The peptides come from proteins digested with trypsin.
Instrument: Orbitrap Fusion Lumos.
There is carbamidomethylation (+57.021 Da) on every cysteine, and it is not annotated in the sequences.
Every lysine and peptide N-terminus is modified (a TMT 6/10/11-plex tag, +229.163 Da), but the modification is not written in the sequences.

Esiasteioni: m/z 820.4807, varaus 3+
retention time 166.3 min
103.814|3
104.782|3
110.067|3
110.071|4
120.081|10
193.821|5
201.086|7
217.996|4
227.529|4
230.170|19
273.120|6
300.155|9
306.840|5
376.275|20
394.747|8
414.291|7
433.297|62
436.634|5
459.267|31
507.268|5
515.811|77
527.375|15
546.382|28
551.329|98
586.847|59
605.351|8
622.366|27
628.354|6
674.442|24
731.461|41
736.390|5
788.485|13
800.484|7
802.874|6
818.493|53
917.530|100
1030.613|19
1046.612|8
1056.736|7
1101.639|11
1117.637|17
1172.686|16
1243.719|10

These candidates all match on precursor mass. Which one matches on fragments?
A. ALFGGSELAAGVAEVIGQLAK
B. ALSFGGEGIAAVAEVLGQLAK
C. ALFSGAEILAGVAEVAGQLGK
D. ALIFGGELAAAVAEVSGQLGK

Option D.

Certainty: very strong, 99%
Fragment matches:
ion	m/z
y1	376.275
y2	433.297
y3	546.382
y6	818.493
y8	1046.612
y9	1117.637
b2	414.291
b3	527.375
b4	674.442
b5	731.461
b6	788.485
b7	917.530
b8	1030.613
b9	1101.639
b10	1172.686
b11	1243.719
y6-H2O	800.484
internal AE	201.086
internal SGQ	273.120
internal GEL	300.155
imm F	120.081
tag ion	230.170